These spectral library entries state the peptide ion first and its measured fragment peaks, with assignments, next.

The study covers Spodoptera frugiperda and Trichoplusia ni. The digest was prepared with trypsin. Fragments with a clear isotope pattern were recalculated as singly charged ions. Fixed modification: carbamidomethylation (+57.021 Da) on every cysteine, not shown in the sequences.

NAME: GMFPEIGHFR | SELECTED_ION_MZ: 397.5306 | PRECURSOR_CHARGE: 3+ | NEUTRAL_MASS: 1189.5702
120.081: 90.2 (imm F)
127.021: 2.1
129.102: 5.1
130.086: 2.2
134.282: 2.0
138.970: 2.3
147.113: 6.1
153.765: 2.4
161.075: 35.9 (a2)
175.120: 25.7 (y1)
185.092: 3.8
189.069: 13.3 (b2)
197.127: 3.3
199.108: 34.2 (internal PE-CO)
199.181: 10.7
201.104: 3.8
213.087: 6.5
215.140: 3.5
217.133: 6.3
227.103: 48.4 (internal PE)
230.127: 4.2 (y3++)
234.144: 4.9
236.112: 2.8
244.015: 3.0
248.102: 5.7
251.120: 5.4
256.129: 5.7
266.115: 6.7
268.093: 3.8
272.135: 13.0
294.181: 4.4
315.476: 11.0
322.188: 12.6 (y2)
323.138: 3.3
326.171: 4.2
337.640: 3.3
340.900: 3.2
370.156: 3.6
374.174: 3.8 (internal FPE)
386.213: 32.9
410.215: 5.3
459.250: 10.8 (y3)
472.710: 4.4
499.240: 4.8 (y4-NH3)
501.220: 5.0
516.268: 80.5 (y4)
536.226: 3.6
551.298: 4.3
569.312: 4.4
584.440: 3.8
612.324: 5.6 (y5-NH3)
629.351: 100.0 (y5)
696.320: 5.6
740.388: 17.9 (y6-H2O)
741.383: 4.8
758.398: 62.5 (y6)
759.389: 28.0
760.409: 4.9
855.449: 80.3 (y7)
856.439: 5.0
1012.628: 3.7
1080.438: 10.3
Confidence in the match: 99%

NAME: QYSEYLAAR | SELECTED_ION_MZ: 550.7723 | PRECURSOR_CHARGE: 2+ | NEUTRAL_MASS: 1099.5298
120.080: 2.9
127.019: 2.9
129.102: 4.7
136.076: 13.9 (imm Y)
147.113: 3.1
147.423: 6.8
157.134: 3.8
174.055: 3.8
175.118: 8.2 (y1)
178.235: 10.0
196.107: 5.8
199.071: 7.6 (internal SE-H2O)
201.124: 18.2
201.317: 3.5
217.083: 8.3 (internal SE)
235.144: 6.6
246.123: 21.9
246.154: 5.9 (y2)
247.108: 23.6
264.135: 20.3 (a2)
274.119: 8.4 (b2-H2O)
275.103: 4.4 (b2-NH3)
317.194: 22.9 (y3)
362.136: 5.2 (b3-NH3)
430.278: 28.4 (y4)
473.167: 13.0
480.224: 16.9
490.193: 4.4 (b4-H2O)
532.762: 5.9
586.321: 5.5
590.947: 4.6
593.342: 48.5 (y5)
722.393: 20.3 (y6)
809.415: 100.0 (y7)
839.394: 16.4
883.896: 4.6
972.465: 7.3 (y8)
1019.435: 4.5
1082.525: 92.6
Confidence in the match: 99%

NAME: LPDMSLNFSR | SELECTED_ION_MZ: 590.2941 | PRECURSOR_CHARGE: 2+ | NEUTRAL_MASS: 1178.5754
129.102: 3.3
130.050: 3.4
130.086: 1.6
147.113: 8.3
148.115: 1.7
169.133: 4.4
175.119: 2.3 (y1)
178.210: 4.1
183.149: 7.1 (a2)
184.072: 2.2
185.092: 4.3
197.128: 7.3
200.139: 10.8
211.144: 3.1 (b2)
213.087: 29.3
218.150: 10.3
226.083: 54.2
244.092: 20.5
268.166: 10.7
295.149: 2.3
312.155: 3.3
313.159: 3.8
314.161: 3.9
326.171: 8.2 (b3)
329.182: 34.8
343.210: 2.6
344.127: 3.1 (internal PDM)
357.176: 12.8
358.179: 30.3
365.219: 26.9
383.193: 17.5
409.219: 3.3 (y3)
412.195: 2.5
429.220: 2.1
436.254: 4.1
437.260: 22.5
455.233: 6.6
516.251: 2.5
523.266: 13.3 (y4)
525.253: 2.1
532.268: 2.7
602.302: 3.5
603.303: 11.3
632.380: 9.4
633.380: 25.7
634.384: 78.0
636.379: 19.5
658.846: 2.3
675.342: 2.5
723.380: 42.1 (y6)
748.412: 8.9
749.414: 18.7
750.411: 46.3
805.377: 2.0
819.450: 9.5
820.447: 27.3
821.449: 37.6
822.451: 38.5
854.421: 49.7 (y7)
861.484: 2.3
934.521: 3.8
935.548: 6.5
969.445: 83.2 (y8)
1066.501: 100.0 (y9)
Confidence in the match: 99%

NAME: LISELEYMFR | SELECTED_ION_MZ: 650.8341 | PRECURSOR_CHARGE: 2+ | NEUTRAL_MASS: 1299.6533
120.081: 1.5 (imm F)
175.119: 3.8 (y1)
187.071: 1.7
189.087: 1.9 (internal SE-CO)
199.181: 30.0 (a2)
201.123: 1.6 (internal IS)
204.135: 2.7
217.082: 4.0 (internal SE)
221.085: 1.9
227.176: 7.8 (b2)
239.095: 1.9
242.150: 2.4
243.134: 1.5 (internal EL)
275.172: 2.0
299.063: 1.6
305.158: 1.5 (y2-NH3)
322.189: 2.3 (y2)
330.167: 2.6 (internal ISE)
341.017: 2.8
346.210: 3.9
355.070: 5.7
355.234: 1.6
359.029: 11.1
397.209: 1.6
429.090: 6.9
439.220: 2.6
453.228: 1.8 (y3)
477.247: 3.0
590.337: 6.2
593.184: 1.4
616.292: 11.8 (y4)
703.421: 7.0
721.246: 1.7
745.336: 13.9 (y5)
761.347: 1.9
778.261: 1.5
814.455: 3.6
831.477: 7.2
858.417: 19.2 (y6)
889.299: 1.5
907.312: 5.4
944.563: 4.0
987.461: 6.7 (y7)
1006.377: 2.2
1056.480: 4.4 (y8-H2O)
1074.493: 100.0 (y8)
1187.584: 4.7 (y9)
Confidence in the match: 99%

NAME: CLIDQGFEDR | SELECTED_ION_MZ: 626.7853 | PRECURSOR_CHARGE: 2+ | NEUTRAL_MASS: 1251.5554
129.102: 6.1
136.329: 5.6
143.849: 6.0
146.974: 6.4
147.114: 8.7
147.422: 8.6
174.386: 7.0
175.120: 13.2 (y1)
206.205: 6.9
213.087: 7.4
246.127: 97.4 (a2)
248.427: 7.9
274.123: 47.5 (b2)
428.255: 9.7
623.274: 14.3 (y5)
734.311: 13.0 (y6-NH3)
751.328: 15.4 (y6)
866.366: 85.4 (y7)
979.449: 100.0 (y8)
Confidence in the match: 99%

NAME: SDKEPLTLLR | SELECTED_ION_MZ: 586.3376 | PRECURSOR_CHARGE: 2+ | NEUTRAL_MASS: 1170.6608
129.103: 22.6
175.120: 3.2 (y1)
195.113: 1.7
226.119: 4.0
240.134: 4.2
244.128: 2.5 (internal DK)
313.151: 4.2 (b3-H2O)
331.160: 4.8 (b3)
360.195: 2.0
424.183: 1.8
432.213: 2.5 (a4)
442.193: 9.9 (b4-H2O)
460.204: 21.3 (b4)
502.336: 3.2 (y4)
615.417: 2.0 (y5)
645.373: 2.8
695.448: 2.1 (y6-NH3)
712.472: 100.0 (y6)
823.508: 3.4 (y7-H2O)
841.516: 26.6 (y7)
969.612: 9.7 (y8)
1084.628: 1.5 (y9)
1153.654: 2.5
1171.675: 19.9 (prec)
Confidence in the match: 99%